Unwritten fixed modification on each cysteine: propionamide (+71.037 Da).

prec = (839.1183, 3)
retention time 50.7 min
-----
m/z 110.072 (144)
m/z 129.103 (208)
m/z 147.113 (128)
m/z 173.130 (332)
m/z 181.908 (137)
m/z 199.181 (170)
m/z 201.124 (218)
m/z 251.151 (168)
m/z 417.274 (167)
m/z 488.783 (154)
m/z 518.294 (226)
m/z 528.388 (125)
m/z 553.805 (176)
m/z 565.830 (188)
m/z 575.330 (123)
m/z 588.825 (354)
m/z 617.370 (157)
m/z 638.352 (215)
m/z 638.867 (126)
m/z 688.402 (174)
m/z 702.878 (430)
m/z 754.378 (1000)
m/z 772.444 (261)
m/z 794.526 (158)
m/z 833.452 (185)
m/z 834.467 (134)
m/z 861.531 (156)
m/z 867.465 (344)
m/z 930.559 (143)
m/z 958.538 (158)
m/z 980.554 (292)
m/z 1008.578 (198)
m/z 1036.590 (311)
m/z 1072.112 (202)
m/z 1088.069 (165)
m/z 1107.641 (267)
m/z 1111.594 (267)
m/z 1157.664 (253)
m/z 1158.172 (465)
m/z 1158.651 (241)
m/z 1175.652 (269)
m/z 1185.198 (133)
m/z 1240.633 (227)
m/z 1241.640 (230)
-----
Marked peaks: y(1) = 147.11, y(6) = 754.38, y(7) = 867.47, y(8) = 980.55, y(9) = 1111.59, y(10) = 1240.63, b(2) = 251.15, b(8) = 861.53, b(9)^2 = 488.78, b(11)^2 = 588.83, b(12)^2 = 638.35, b(13)^2 = 702.88, y(1)-H2O = 129.10, b(9)-H2O = 958.54, imm. H = 110.07, y(10)+i = 1241.64
ID: HIGKQALLDEAVEMLIPEAYFK - 0.90
Modifications: none
Chemical formula: C116H183N27O33S
Monoisotopic mass: 2514.3192 Da
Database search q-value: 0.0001
From protein: Trigger factor (tig, A0A1M6IYP4)
Measured neutral mass: 2514.333 Da
Order taken from the database: H1-I2, G3-L8, E10-A11, P17-F21

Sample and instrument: The biological source of the sample is Desulfofundulus sp. TPOSR. Experimental condition: strain: TPOSR (DSM 110707); genome: GCF_011393055.1; material: cells; treatment: lactate (20 mM) as electron donor; time: mid-exponential phase. The proteins had been digested by trypsin. Run on Orbitrap Exploris 480, fragmented with HCD.